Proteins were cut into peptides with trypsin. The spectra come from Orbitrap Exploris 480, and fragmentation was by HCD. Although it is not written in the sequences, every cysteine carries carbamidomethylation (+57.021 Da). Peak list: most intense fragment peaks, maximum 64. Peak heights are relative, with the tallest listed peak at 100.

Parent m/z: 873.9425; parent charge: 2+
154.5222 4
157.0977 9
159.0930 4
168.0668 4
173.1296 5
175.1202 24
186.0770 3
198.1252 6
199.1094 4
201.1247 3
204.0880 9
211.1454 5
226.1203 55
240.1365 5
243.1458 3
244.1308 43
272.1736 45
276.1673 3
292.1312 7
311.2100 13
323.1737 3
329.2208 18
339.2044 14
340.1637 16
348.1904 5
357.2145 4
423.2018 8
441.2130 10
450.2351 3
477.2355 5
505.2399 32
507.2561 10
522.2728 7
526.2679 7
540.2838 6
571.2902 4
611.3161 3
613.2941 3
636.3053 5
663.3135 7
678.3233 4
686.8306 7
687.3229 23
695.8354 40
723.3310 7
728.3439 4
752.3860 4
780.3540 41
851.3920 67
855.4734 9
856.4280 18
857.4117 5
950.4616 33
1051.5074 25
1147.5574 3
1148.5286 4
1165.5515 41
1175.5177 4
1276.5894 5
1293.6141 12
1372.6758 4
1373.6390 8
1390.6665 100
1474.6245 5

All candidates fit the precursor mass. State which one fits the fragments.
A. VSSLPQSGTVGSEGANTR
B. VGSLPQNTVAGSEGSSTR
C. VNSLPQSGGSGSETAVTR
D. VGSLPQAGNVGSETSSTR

Selected: B, VGSLPQNTVAGSEGSSTR.

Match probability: 99%
Ions assigned: 157.10 [b2] | 173.13 [int(SL-CO)] | 175.12 [y1] | 201.12 [int(SL)] | 211.15 [int(LP)] | 226.12 [b3-H2O] | 244.13 [b3] | 276.17 [y2] | 329.22 [a4] | 339.20 [b4-H2O] | 340.16 [int(PQN)] | 357.21 [b4] | 441.21 [int(PQNT)] | 450.24 [y4] | 507.26 [y5] | 540.28 [int(PQNTV)] | 611.32 [int(PQNTVA)] | 636.31 [y6] | 686.83 [y14-H2O²⁺] | 687.32 [y14-NH3²⁺] | 695.84 [y14²⁺] | 723.33 [y7] | 752.39 [y15²⁺] | 780.35 [y8] | 851.39 [y9] | 950.46 [y10] | 1051.51 [y11] | 1148.53 [y12-NH3] | 1165.55 [y12] | 1276.59 [y13-NH3] | 1293.61 [y13] | 1373.64 [y14-NH3] | 1390.67 [y14]